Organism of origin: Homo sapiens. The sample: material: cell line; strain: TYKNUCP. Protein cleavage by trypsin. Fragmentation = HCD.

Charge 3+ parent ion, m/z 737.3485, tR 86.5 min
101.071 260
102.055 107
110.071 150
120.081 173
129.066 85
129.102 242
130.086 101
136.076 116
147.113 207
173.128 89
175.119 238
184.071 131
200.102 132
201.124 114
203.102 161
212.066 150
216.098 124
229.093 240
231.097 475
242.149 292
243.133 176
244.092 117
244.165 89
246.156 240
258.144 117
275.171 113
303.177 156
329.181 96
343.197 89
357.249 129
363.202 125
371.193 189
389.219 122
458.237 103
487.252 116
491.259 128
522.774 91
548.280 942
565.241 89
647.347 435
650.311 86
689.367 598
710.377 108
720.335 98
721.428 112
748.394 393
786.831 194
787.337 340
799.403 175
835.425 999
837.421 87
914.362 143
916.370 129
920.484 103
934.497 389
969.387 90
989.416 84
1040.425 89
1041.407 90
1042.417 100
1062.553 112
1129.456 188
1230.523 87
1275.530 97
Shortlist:
  GALETDNSNSSAQVSTVGQTSR at M+1	0.90
Formula: C86H145N29O39
Intensity explained: 52%
Bonds covered: 13 of 21
From protein: Trinucleotide repeat-containing gene 6B protein (TNRC6B, Q9UPQ9)
Taxon: Homo sapiens
Precursor neutral mass: 2209.024 Da (M+1 peak)
Residues the ladder does not order: G1-A2, T5-S10, S11-A12, T20-S21
Peak annotations:
y1 175.119
y3 363.202
y4 491.259
y5 548.280
y6 647.347
y7 748.394
y8 835.425
y9 934.497
y10 1062.553
b2 129.066
b3 242.149
b4 371.193
b10 989.416
b13 1275.530
y10-H2O^2 522.774
a2 101.071
a4 343.197
int. TV-CO 173.128
int. AQ 200.102
int. TV 201.124
int. ET-CO 203.102
int. ET 231.097
int. LE 243.133
int. TVG 258.144
imm(E) 102.055